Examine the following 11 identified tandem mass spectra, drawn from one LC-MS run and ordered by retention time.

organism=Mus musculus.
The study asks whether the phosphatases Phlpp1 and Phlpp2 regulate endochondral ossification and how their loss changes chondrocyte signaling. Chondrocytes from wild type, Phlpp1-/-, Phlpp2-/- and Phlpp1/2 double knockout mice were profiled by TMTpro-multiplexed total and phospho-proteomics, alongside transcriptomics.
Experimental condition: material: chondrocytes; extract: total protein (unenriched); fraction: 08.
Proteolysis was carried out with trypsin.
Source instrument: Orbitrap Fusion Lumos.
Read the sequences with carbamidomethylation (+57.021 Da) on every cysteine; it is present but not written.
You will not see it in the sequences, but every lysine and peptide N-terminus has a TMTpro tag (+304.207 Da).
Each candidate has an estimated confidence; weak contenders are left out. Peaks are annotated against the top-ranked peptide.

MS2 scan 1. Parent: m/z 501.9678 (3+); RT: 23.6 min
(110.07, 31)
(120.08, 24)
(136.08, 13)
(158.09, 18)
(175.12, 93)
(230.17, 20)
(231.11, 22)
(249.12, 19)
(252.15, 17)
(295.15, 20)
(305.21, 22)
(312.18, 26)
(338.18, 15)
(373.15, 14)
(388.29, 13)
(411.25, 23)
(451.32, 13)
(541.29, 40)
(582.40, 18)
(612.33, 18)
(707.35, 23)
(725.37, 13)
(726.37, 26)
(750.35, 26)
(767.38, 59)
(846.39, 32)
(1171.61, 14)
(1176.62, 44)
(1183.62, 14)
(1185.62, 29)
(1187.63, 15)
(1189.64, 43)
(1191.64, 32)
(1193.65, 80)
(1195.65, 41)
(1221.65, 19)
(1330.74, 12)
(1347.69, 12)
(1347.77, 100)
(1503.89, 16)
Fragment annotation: y1 (175.12), y2 (312.18), y4 (541.29), y6 (767.38), y1-NH3 (158.09), y2-NH3 (295.15), y6-NH3 (750.35), p (1503.89), H immonium (110.07), intact tag (305.21)
Best hit: KPETQHR (prob. 0.99)

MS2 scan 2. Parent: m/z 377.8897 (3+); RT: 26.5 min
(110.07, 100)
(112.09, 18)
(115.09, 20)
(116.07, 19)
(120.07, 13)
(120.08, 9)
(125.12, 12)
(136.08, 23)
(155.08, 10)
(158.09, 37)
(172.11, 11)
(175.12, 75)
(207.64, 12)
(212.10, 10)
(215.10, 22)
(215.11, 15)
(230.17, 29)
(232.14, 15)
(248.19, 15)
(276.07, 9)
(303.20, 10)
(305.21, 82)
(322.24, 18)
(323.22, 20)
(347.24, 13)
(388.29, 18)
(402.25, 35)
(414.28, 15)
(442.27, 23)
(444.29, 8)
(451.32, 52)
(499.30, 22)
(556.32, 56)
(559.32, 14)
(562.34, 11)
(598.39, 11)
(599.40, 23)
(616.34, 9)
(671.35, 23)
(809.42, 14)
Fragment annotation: y1 (175.12), y2 (232.14), y4 (402.25), y5 (499.30), y6 (556.32), y7 (671.35), y1-NH3 (158.09), y2-NH3 (215.11), b2-NH3 (559.32), b3-NH3 (616.34), int GPG (212.10), R-NH3 immonium (112.09), intact tag (305.21)
Best hit: RDGPGLGR (prob. 0.99)

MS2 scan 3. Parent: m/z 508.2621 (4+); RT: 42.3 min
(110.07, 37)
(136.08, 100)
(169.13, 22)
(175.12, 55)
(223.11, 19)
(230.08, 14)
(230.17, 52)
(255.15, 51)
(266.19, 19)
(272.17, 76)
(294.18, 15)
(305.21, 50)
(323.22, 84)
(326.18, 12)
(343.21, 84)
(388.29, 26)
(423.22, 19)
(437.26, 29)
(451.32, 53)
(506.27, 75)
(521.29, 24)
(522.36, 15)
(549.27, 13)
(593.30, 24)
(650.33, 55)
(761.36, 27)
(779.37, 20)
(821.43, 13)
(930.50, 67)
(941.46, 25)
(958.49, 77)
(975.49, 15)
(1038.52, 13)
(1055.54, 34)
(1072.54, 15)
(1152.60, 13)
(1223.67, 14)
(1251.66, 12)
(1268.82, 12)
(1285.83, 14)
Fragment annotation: y1 (175.12), y2 (272.17), y3 (343.21), y4 (506.27), y5 (593.30), y6 (650.33), y7 (779.37), y9 (975.49), y10 (1072.54), b5 (821.43), b6 (958.49), b7 (1055.54), b8 (1152.60), b9 (1251.66), y2-NH3 (255.15), y3-NH3 (326.18), y7-H2O (761.36), b6-NH3 (941.46), b7-NH3 (1038.52), a6 (930.50), a9 (1223.67), int PPV (294.18), int PPVE (423.22), H immonium (110.07), Y immonium (136.08), intact tag (305.21)
Best hit: NDISSHPPVEGSYAPR (prob. 0.99)

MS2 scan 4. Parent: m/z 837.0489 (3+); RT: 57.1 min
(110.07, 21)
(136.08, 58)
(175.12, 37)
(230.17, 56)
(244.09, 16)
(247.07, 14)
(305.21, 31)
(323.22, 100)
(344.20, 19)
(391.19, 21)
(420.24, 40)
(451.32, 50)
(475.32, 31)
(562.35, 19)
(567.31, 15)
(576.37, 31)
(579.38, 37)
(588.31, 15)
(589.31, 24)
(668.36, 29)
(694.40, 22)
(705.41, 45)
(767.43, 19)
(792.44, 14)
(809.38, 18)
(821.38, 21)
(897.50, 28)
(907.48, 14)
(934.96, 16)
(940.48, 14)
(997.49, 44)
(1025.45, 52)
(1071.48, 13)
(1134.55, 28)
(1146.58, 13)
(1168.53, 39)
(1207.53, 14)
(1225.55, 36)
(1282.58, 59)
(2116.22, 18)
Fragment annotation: y1 (175.12), y3 (391.19), b2 (475.32), b3 (576.37), b4 (705.41), b5 (792.44), y7-CH4SO (809.38), y9-CH4SO (1025.45), intact tag (305.21)
Best hit: GLTESQDADQASESM[Oxidation]FTSER (prob. 0.90)

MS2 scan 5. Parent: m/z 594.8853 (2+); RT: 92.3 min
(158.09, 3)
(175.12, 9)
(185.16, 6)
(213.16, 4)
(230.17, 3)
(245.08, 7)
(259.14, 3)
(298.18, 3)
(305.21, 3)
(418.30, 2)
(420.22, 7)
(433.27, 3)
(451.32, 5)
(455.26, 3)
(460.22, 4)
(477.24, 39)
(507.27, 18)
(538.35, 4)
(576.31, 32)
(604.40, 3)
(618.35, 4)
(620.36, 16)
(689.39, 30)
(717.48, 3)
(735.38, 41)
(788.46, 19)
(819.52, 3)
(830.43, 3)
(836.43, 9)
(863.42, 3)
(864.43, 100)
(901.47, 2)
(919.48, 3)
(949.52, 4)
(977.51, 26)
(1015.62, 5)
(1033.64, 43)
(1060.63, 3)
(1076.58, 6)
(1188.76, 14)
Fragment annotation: y1 (175.12), b1 (418.30), b3 (604.40), b4 (717.48), y1-NH3 (158.09), y4-NH3 (455.26), p (1188.76), intact tag (305.21)
Best hit: LVSLPLSR (prob. 0.90)

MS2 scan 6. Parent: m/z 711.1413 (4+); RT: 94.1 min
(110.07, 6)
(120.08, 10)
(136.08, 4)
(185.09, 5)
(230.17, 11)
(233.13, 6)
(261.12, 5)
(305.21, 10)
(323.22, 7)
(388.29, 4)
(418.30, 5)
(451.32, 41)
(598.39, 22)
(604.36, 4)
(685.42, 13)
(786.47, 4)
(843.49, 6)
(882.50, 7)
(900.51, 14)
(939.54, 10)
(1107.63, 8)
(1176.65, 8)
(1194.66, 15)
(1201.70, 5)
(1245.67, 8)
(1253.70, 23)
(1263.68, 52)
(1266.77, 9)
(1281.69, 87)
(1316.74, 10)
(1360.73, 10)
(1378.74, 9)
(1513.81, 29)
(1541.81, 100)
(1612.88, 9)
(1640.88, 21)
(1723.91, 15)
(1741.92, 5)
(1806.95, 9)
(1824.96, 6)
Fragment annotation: y1 (451.32), y2 (598.39), y3 (685.42), y4 (786.47), y5 (843.49), y6 (900.51), b5 (939.54), b7 (1107.63), b8 (1194.66), b9 (1281.69), b10 (1378.74), b11 (1541.81), b12 (1640.88), b13 (1741.92), y6-H2O (882.50), b8-H2O (1176.65), b9-H2O (1263.68), b10-H2O (1360.73), b13-H2O (1723.91), b14-H2O (1824.96), a9 (1253.70), a11 (1513.81), a12 (1612.88), int PS (185.09), int PY-CO (233.13), int PY (261.12), F immonium (120.08), Y immonium (136.08), intact tag (305.21)
Best hit: FRPSFPASSPYVTTVGGTSFK (prob. 0.99)

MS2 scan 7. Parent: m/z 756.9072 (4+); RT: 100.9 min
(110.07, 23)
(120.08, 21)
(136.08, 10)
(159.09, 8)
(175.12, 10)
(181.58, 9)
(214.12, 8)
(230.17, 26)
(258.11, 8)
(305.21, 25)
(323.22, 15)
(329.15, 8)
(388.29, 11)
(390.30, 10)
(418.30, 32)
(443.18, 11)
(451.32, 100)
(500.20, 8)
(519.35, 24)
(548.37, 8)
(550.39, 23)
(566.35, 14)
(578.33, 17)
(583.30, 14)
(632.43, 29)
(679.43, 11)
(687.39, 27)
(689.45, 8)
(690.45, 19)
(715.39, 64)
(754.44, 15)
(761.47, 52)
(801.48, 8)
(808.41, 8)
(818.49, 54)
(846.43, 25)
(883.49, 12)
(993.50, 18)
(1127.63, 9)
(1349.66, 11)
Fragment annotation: y1 (451.32), y2 (550.39), y4 (754.44), y5 (883.49), b1 (418.30), b2 (519.35), b3 (632.43), b4 (761.47), b5 (818.49), y4-CH4SO (690.45), b8-H2O (1127.63), a1 (390.30), int VN (214.12), int QE (258.11), int DVN (329.15), int PTED (443.18), intact tag (305.21)
Best hit: ITLEGPTEDVNVAQEQIEGM[Oxidation]VK (prob. 0.90)

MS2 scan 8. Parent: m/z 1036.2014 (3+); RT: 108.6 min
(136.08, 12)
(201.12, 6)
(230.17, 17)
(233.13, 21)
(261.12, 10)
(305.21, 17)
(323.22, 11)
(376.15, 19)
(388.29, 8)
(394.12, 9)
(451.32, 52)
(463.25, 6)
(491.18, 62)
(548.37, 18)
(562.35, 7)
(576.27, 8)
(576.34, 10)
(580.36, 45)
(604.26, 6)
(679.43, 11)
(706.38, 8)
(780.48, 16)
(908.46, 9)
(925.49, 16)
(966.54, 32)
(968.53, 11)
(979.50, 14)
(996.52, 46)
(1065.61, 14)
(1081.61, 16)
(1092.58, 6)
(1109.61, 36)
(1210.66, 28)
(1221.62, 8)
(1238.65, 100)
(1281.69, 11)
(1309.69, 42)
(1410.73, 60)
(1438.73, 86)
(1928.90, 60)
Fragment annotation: y1 (451.32), y2 (580.36), y3 (679.43), y4 (780.48), y6 (966.54), y7 (1065.61), b2 (576.34), b5 (925.49), b5^2+ (463.25), b6 (996.52), b7 (1109.61), b8 (1238.65), b9 (1309.69), b10 (1438.73), b14 (1928.90), y2-H2O (562.35), b3-NH3 (706.38), b5-NH3 (908.46), b6-NH3 (979.50), b7-NH3 (1092.58), b8-NH3 (1221.62), a6 (968.53), a7 (1081.61), a8 (1210.66), a9 (1281.69), a10 (1410.73), int TV (201.12), int PY-CO (233.13), int PY (261.12), int PYD (376.15), int YDD (394.12), int PYDD (491.18), int PYDDI (604.26), Y immonium (136.08), intact tag (305.21)
Best hit: RDFMAALEAEPYDDIVGETVEK (prob. 0.99)

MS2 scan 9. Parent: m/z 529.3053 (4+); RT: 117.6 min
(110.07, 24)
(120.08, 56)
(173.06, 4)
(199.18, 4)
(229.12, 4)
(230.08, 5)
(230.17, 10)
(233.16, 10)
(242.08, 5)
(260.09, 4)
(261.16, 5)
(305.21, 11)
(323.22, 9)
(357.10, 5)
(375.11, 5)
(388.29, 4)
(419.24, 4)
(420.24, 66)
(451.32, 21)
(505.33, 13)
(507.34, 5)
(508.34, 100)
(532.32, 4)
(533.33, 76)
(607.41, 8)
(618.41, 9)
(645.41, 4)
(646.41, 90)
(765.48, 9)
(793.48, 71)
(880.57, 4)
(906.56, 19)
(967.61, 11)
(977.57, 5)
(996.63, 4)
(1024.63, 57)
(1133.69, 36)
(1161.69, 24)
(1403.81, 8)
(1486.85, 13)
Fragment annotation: y1 (451.32), y2 (508.34), y3 (607.41), b1 (420.24), b2 (533.33), b3 (646.41), b4 (793.48), b5 (906.56), a2 (505.33), a3 (618.41), a4 (765.48), int DG (173.06), int LD (229.12), int DN (230.08), int IF-CO (233.16), int DGS-H2O (242.08), int DGS (260.09), int IF (261.16), int DGSD (375.11), F immonium (120.08), intact tag (305.21)
Best hit: DIIFLLDGSDNVGK (prob. 0.99)

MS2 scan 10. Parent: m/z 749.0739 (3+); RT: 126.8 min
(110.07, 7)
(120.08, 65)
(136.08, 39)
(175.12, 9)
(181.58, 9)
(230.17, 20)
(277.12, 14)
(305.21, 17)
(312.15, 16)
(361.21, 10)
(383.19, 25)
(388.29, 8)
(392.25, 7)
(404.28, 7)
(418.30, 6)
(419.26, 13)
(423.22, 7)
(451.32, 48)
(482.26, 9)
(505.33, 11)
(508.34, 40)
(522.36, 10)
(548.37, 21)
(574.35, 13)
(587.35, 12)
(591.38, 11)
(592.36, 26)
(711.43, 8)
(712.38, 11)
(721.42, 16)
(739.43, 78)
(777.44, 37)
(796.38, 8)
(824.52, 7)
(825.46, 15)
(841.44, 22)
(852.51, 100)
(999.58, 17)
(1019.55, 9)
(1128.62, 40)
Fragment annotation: y1 (451.32), y2 (508.34), y5 (841.44), b1 (392.25), b2 (505.33), b3 (592.36), b4 (739.43), b5 (852.51), b6 (999.58), b7 (1128.62), y3-CH4SO (591.38), y5-CH4SO (777.44), b3-H2O (574.35), b4-H2O (721.42), a4 (711.43), a5 (824.52), int FE (277.12), F immonium (120.08), Y immonium (136.08), intact tag (305.21)
Best hit: SLSFLFEYIGEM[Oxidation]GK (prob. 0.99)

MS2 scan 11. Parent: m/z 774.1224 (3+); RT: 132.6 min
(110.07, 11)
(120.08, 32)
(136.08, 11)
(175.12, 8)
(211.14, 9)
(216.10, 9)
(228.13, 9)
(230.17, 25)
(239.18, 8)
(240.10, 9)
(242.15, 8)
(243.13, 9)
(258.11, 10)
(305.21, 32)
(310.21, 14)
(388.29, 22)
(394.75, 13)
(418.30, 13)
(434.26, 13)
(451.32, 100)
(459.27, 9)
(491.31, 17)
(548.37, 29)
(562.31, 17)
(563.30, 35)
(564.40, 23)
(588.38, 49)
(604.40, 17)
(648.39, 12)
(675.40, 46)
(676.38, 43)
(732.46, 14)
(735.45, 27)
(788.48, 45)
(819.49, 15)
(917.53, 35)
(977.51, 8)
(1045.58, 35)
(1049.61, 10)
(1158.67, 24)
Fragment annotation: y1 (451.32), y2 (588.38), y3 (735.45), y6 (1049.61), b2 (562.31), b3 (675.40), b4 (788.48), b5 (917.53), b6 (1045.58), b7 (1158.67), int NI (228.13), int EQ-H2O (240.10), int QL (242.15), int EI (243.13), int EQ (258.11), H immonium (110.07), F immonium (120.08), intact tag (305.21)
Best hit: QEIIEQLLSNIFHK (prob. 0.99)